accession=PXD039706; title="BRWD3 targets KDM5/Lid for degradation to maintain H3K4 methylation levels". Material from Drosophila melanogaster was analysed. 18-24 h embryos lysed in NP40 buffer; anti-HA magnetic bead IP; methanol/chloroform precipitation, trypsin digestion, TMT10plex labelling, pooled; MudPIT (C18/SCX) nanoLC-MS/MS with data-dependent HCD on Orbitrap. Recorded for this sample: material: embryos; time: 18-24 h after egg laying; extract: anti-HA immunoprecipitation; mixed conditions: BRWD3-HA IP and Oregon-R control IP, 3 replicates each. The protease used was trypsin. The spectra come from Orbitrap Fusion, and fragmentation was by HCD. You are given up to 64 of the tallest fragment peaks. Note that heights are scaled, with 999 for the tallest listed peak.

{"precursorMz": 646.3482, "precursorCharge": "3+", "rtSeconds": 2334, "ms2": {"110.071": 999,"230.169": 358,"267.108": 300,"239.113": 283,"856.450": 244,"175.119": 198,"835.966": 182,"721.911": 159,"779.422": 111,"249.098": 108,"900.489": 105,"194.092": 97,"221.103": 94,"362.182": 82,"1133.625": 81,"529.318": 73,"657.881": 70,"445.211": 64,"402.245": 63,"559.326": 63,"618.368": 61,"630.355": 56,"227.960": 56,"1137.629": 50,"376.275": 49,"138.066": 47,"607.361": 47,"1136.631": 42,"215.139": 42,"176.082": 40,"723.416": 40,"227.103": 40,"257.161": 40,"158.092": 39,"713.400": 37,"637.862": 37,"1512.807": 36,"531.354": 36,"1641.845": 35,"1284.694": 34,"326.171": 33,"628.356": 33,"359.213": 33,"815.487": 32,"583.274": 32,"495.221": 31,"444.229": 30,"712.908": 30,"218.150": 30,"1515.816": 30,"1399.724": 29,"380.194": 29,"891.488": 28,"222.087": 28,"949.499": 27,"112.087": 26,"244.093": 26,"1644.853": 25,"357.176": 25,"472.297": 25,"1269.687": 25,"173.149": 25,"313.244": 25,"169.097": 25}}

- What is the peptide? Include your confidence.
    HEIDQTK(tmt)PEVEQVR (confidence 99%)

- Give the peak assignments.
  {"y1": 175.12, "y3": 402.25, "y5": 630.36, "y7": 856.45, "y8^2+": 607.36, "y9^2+": 657.88, "y10^2+": 721.91, "y11^2+": 779.42, "y12^2+": 835.97, "y13^2+": 900.49, "b2": 267.11, "b3": 380.19, "b4": 495.22, "y1-NH3": 158.09, "y2-NH3": 257.16, "y10-H2O^2+": 712.91, "y10-NH3^2+": 713.40, "y13-H2O^2+": 891.49, "b2-H2O": 249.10, "b3-H2O": 362.18, "a2": 239.11, "int PE": 227.10, "int DQ": 244.09, "int PEV": 326.17, "int IDQ": 357.18, "int PEVEQ": 583.27, "immonium H": 110.07, "immonium R-NH3": 112.09, "cleaved tag": 230.17}

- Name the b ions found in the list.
  b2, b3 and b4.

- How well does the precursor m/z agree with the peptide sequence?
  Computed m/z 646.3478, giving +0.6 ppm error.

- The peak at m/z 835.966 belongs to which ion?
  Peak at m/z 835.966, assigned y12^2+: the last 12 residues (IDQTKPEVEQVR), charge 2+.

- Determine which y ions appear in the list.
  y1, y3, y5, y7, y8, y9, y10, y11, y12 and y13.